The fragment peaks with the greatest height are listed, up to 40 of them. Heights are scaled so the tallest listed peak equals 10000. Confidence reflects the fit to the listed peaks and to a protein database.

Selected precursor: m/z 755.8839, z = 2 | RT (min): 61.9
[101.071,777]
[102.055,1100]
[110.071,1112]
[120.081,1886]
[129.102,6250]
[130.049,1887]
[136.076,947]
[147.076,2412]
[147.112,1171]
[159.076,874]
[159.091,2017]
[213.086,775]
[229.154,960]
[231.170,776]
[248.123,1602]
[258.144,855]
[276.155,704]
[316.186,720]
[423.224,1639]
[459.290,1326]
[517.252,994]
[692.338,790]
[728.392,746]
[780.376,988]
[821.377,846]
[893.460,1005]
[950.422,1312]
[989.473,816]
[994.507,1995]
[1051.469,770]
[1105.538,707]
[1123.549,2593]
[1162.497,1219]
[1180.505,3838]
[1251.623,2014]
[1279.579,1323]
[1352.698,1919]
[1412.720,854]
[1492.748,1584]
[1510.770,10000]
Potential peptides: {"SATKETLEEVFEK": 0.99}
Modifications: none | Chemical formula: C66H107N15O25 | Monoisotopic mass: 1509.7563 Da | Intensity explained: 52% | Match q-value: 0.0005 | Source protein: Nucleolin (Ncl, P09405) | Position in protein: 497-509 | Organism: Mus musculus | Precursor neutral mass: 1509.753 Da | Residues whose order the peaks leave open: S1-A2, T3-K4
Fragment annotation: immonium E 102.055 | immonium F 120.081 | y1-H2O 129.102 | y1 147.112 | b2 159.076 | y2-H2O 258.144 | y2 276.155 | y3 423.224 | y6 780.376 | y7 893.460 | b9 989.473 | y8 994.507 | y9-H2O 1105.538 | y9 1123.549 | y11 1352.698 | parent 1510.770

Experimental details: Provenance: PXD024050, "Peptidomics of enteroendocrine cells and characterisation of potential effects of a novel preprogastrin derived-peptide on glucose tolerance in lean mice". Organism: Mus musculus. Peptidomics of mouse enteroendocrine cells (FACS-purified NeuroD1/YFP-positive cells), gastrointestinal tissue and primary intestinal culture supernatants to identify novel gut-derived peptides. Designs include regional comparison along the gut, basal versus forskolin/IBMX/glucose-stimulated secretion, and lean versus high fat diet-fed mice. Selected candidate peptides were then tested in vivo for effects on glucose tolerance. Keep in mind that nobody digested this sample with a protease before measuring it. Instrument of acquisition: Q Exactive.